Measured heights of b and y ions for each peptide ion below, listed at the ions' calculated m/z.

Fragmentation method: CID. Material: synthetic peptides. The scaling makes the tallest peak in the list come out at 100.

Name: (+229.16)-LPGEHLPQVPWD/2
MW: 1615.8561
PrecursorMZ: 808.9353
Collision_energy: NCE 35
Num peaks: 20
320.124 8 y2+
343.254 10 b1+
417.177 100 y3+
438.761 6 b6++
487.287 2 b7++
496.253 4 y8++
516.245 12 y4+
551.316 41 b8++
600.851 98 b9++
626.371 10 b4+
644.304 4 y5+
649.377 2 b10++
741.357 51 y6+
742.417 92 b11++
763.430 20 b5+
854.441 6 y7+
876.514 100 b6+
1101.625 8 b8+
1200.694 67 b9+
1274.616 4 y11+

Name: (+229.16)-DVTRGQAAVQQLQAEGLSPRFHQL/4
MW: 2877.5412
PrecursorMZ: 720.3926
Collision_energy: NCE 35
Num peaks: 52
345.197 4 b1+
397.219 2 y3+
399.224 3 y6++
418.891 3 y11+++
442.741 3 y7++
443.751 1 b6++
479.269 3 b7++
499.283 8 y8++
514.788 10 b8++
527.793 7 y9++
541.958 4 y14+++
544.288 1 y4+
564.322 19 b9++
584.644 2 y15+++
592.315 4 y10++
617.667 1 y16+++
627.833 23 y11++
641.346 1 y17+++
665.025 3 y18+++
692.381 100 b11++
700.389 4 y5+
701.414 7 b4+
707.711 7 y19+++
748.404 2 y13++
748.923 34 b12++
758.436 2 b5+
778.752 1 y21+++
779.094 7 b20+++
797.442 17 y6+
812.952 36 b13++
828.117 11 b21+++
845.458 4 y23+++
848.471 14 b14++
873.803 69 b22+++
876.463 4 y15++
884.474 16 y7+
886.494 4 b6+
912.992 10 b15++
916.490 4 b23+++
925.997 1 y16++
941.503 29 b16++
957.531 2 b7+
997.034 1 y18++
997.558 7 y8+
998.045 6 b17++
1041.561 5 b18++
1054.579 12 y9+
1089.574 1 y20++
1183.622 7 y10+
1254.659 6 y11+
1255.696 5 b10+
1383.754 2 b11+

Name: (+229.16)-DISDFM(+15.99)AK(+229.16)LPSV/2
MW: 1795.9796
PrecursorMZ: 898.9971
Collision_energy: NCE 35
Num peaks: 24
302.171 2 y3+
345.197 10 b1+
415.255 2 y4+
458.281 7 b2+
545.313 4 b3+
626.844 5 y9++
660.340 70 b4+
691.873 46 b8++
726.902 2 y11++
748.415 100 b9++
772.513 9 y5+
796.942 4 b10++
807.409 8 b5+
840.458 17 b11++
843.550 9 y6+
954.444 6 b6+
990.586 3 y7+
1025.481 3 b7+
1137.654 14 y8+
1252.681 2 y9+
1339.713 4 y10+
1382.739 2 b8+
1452.797 2 y11+
1495.823 3 b9+

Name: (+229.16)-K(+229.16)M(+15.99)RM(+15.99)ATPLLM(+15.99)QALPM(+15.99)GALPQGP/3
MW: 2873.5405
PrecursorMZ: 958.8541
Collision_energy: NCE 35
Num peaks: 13
398.203 12 y4+
511.287 2 y5+
605.346 1 b6++
766.956 1 b9++
840.474 2 b10++
883.434 10 y9+
940.022 5 b12++
996.518 35 y10+
1118.608 2 b15++
1182.637 12 b17++
1209.685 1 b6+
1239.179 100 b18++
1351.735 2 b20++

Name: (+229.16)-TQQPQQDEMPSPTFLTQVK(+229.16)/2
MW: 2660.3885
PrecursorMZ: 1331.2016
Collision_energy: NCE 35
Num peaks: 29
376.276 10 y1+
459.276 12 b2+
475.344 15 y2+
587.335 56 b3+
603.403 20 y3+
625.371 2 y9++
704.450 39 y4+
812.446 17 b5+
817.534 17 y5+
940.505 24 b6+
964.603 17 y6+
1038.038 12 y16++
1055.532 100 b7+
1065.651 5 y7+
1162.703 54 y8+
1166.096 7 y18++
1184.574 80 b8+
1249.735 12 y9+
1315.615 54 b9+
1346.788 95 y10+
1412.668 2 b10+
1477.829 39 y11+
1499.700 27 b11+
1606.871 56 y12+
1697.800 5 b13+
1721.898 20 y13+
1844.869 7 b14+
1849.957 5 y14+
1957.953 12 b15+

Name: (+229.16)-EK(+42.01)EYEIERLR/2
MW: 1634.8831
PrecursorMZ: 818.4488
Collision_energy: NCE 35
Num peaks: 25
288.203 18 y2+
343.719 2 y5++
359.213 22 b1+
444.304 31 y3+
475.737 4 b5++
489.772 4 y7++
529.318 24 b2+
532.279 2 b6++
554.293 1 y8++
573.347 6 y4+
596.800 2 b7++
639.346 100 y9++
658.361 77 b3+
674.851 51 b8++
686.431 47 y5+
731.393 47 b9++
821.424 12 b4+
950.467 86 b5+
978.537 49 y7+
1063.551 28 b6+
1107.579 10 y8+
1192.594 77 b7+
1277.685 19 y9+
1348.695 14 b8+
1461.779 28 b9+